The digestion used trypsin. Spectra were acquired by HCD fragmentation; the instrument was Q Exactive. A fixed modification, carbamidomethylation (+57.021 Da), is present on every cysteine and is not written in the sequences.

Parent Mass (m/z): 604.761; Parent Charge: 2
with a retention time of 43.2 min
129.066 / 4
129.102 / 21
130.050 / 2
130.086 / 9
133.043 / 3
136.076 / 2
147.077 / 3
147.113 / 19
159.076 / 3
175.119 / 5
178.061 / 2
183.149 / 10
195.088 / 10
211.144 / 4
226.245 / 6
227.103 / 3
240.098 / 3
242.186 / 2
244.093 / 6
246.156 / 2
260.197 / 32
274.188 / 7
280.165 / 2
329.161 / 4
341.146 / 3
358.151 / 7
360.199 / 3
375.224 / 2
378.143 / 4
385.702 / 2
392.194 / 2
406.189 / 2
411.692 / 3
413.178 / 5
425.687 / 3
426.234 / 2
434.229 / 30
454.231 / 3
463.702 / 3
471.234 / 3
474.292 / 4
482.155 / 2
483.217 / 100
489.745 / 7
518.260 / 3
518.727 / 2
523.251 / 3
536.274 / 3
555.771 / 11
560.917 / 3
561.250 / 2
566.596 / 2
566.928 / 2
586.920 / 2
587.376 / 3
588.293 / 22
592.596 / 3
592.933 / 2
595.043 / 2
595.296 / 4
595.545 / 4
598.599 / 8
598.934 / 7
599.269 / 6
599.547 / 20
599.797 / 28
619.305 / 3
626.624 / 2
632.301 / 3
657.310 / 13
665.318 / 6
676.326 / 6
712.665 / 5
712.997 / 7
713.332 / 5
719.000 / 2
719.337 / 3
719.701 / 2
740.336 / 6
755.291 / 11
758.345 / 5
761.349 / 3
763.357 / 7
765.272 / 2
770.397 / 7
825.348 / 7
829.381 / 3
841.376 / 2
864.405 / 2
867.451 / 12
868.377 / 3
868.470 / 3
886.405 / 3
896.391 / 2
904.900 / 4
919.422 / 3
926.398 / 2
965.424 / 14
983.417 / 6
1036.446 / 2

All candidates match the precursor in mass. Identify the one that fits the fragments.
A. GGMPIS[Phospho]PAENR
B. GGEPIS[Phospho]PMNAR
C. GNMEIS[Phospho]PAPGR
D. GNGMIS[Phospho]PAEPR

Option B. Per candidate, the matched b and y ions number 1 for A, 11 for B, 1 for C and 1 for D.

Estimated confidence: 0.99
Assignments: y8++ 483.22 | y8-H3PO4++ 434.23 | y5 588.29 | y8 965.42 | y6-H3PO4 657.31 | y8-H3PO4 867.45 | y6 755.29 | precursor-H3PO4++ 555.77 | y7-H3PO4 770.40 | b3 244.09 | y1 175.12 | int PIS[Phospho] 378.14 | y6-H3PO4++ 329.16 | b5 454.23 | b6-H3PO4 523.25 | y7-H2O++ 425.69 | b4 341.15 | y3 360.20 | y7 868.38 | y7-H3PO4++ 385.70 | a5 426.23 | y2 246.16